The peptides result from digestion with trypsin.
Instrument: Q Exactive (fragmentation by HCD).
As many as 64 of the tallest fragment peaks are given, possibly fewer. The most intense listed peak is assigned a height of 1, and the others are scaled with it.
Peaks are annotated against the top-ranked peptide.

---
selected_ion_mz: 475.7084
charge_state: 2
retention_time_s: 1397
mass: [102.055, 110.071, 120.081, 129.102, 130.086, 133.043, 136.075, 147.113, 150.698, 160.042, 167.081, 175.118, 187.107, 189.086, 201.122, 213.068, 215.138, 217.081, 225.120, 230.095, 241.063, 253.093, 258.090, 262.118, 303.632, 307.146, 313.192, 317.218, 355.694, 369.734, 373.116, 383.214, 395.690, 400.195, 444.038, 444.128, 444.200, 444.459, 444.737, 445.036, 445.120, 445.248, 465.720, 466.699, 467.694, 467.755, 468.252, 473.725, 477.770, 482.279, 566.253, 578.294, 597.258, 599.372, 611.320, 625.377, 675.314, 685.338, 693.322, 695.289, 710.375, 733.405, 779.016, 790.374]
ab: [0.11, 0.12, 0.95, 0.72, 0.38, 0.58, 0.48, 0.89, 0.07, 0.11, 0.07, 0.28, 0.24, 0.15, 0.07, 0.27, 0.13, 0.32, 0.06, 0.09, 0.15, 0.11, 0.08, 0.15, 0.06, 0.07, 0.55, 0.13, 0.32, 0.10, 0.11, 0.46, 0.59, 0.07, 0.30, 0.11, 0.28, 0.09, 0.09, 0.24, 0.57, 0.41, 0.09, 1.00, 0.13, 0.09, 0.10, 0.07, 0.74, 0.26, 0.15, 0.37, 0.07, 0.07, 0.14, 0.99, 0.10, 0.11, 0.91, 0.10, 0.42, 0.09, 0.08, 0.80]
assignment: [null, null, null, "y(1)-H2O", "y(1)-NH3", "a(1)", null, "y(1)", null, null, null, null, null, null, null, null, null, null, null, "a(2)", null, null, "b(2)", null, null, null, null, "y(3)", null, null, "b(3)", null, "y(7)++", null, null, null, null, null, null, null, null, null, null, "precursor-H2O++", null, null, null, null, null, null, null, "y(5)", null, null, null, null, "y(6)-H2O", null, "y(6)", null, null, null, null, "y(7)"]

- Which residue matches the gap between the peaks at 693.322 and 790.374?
  The match is proline (P): gap 97.052, residue mass 97.053.

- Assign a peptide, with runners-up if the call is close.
  C[Carbamidomethyl]PDTC[Carbamidomethyl]GIK (0.98)

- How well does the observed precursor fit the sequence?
  With a calculated m/z of 475.7071, the error comes to +2.6 ppm.

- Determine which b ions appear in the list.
  b2 and b3.

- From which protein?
  Antileukoproteinase (SLPI, P03973), residues 64 to 71.